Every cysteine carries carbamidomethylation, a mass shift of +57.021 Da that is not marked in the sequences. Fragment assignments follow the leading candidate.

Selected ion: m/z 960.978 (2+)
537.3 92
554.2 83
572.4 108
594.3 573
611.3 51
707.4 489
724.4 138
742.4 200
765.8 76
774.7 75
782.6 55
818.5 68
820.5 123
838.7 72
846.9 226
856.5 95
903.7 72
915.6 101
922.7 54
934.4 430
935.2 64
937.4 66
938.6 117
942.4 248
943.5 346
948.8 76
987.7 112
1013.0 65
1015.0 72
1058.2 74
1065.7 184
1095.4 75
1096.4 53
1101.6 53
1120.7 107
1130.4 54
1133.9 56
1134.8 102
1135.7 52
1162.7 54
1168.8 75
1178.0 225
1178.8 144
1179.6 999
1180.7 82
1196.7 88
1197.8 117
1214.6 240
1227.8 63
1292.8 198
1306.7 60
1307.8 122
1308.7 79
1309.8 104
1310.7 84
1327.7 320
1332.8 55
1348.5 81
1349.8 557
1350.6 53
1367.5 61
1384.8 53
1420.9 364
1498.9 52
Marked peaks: 537.3 -> y4, 554.2 -> b6-H2O, 572.4 -> b6, 594.3 -> y5, 611.3 -> b7-H2O, 707.4 -> y6, 724.4 -> b8-H2O, 742.4 -> b8, 818.5 -> y15^2, 820.5 -> y7, 846.9 -> y16^2, 856.5 -> b9, 903.7 -> y17^2, 934.4 -> y8, 1065.7 -> y9, 1101.6 -> b11, 1162.7 -> y10-NH3, 1179.6 -> y10, 1180.7 -> y10 isotope, 1214.6 -> b12, 1292.8 -> y11, 1327.7 -> b13, 1332.8 -> y12-NH3, 1349.8 -> y12, 1350.6 -> y12 isotope, 1384.8 -> b14, 1420.9 -> y13, 1498.9 -> b15
Best match: DLGSQAGINMNIIGNEFK, near certain
Calculated mass: 1919.9411 Da
Cleavages seen: 14 of 17
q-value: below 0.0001
Protein: Rhamnogalacturonase A/B/Epimerase-like pectate lyase domain-containing protein (NWMN_1855, A0A0H3KHK9)
Location: 284-301
Taxon: Staphylococcus aureus
Order not shown by the fragments: S4-Q5, E16-K18

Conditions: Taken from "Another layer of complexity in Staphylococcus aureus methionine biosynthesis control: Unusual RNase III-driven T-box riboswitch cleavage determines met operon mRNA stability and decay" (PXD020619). Species sampled: Staphylococcus aureus subsp. aureus str. Newman. Sample conditions: strain: Newman; material: cells; medium: chemically defined medium without methionine; treatment: methionine addition after methionine deprivation; dose: 10 mM methionine; time: 240 min after methionine addition; method: Orbitrap Elite, label-free. enzyme=trypsin. Note that fragmentation was by CID. Fragment tolerance: 0.5 m/z.